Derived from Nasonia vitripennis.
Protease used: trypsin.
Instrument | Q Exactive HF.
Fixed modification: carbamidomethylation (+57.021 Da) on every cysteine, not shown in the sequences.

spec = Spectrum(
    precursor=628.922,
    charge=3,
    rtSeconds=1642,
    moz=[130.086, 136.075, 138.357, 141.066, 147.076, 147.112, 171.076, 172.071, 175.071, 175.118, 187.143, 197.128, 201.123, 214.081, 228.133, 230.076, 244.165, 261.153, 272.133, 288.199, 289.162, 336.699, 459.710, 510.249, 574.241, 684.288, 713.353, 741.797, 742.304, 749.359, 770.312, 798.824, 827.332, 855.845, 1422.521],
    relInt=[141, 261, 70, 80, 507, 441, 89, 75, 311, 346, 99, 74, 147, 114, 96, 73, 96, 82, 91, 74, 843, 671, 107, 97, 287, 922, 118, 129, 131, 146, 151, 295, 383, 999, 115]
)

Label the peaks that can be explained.
mz,ion
136.075,Y immonium
147.076,a2+
172.071,internal-GGG
175.071,b2+
175.118,y1+
214.081,b3-H2O+
230.076,internal-ND
272.133,y2-NH3+
289.162,y2+
459.710,y7++
574.241,y9++
684.288,y11++
741.797,y12++
742.304,y12++ M+1
770.312,y13++
798.824,y14++
827.332,y15++
855.845,y16++

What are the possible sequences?
SSGGGGDGYNDWDRGDNR
How sure: almost certain

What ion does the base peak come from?
m/z 855.845 is identified as y16++, representing the last 16 residues (GGGGDGYNDWDRGDNR), charge 2+.

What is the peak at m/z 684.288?
Ion: y11++. m/z: 684.288. Corresponds to the last 11 residues (GYNDWDRGDNR), charge 2+.

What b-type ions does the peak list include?
b2.

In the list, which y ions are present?
y1, y2, y7, y9, y11, y12, y13, y14, y15 and y16.